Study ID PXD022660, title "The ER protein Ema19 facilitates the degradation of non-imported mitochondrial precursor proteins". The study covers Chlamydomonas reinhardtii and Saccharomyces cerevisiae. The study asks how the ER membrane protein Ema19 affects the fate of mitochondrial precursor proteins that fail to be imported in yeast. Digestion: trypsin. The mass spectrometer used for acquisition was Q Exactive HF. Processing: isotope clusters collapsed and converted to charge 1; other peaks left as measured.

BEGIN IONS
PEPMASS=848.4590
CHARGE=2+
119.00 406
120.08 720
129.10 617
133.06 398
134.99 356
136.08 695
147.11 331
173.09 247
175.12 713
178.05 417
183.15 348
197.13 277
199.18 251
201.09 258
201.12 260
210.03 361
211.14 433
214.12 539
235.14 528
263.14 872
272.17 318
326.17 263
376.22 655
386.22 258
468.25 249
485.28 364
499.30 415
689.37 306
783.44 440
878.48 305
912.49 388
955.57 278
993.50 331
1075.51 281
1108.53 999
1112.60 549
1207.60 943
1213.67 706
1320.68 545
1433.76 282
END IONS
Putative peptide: YVLLVDDFELVQSR
ID confidence: 0.90
Modified residues: none | Elemental formula: C78H122N18O24 | Calculated mass: 1694.8879 Da | Precursor mass error: +9.1 ppm | Intensity explained: 42% | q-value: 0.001 | From protein: Replication factor A protein 1 (RFA1, P22336) | Protein positions: 96-109 | Organism: Saccharomyces cerevisiae | Order taken from the database: Y1-V2, F8-S13
Marked peaks:
  175.12 y(1)
  878.48 y(7)
  993.50 y(8)
  1108.53 y(9)
  1207.60 y(10)
  1320.68 y(11)
  1433.76 y(12)
  263.14 b(2)
  376.22 b(3)
  235.14 a(2)
  120.08 Imm-F
  136.08 Imm-Y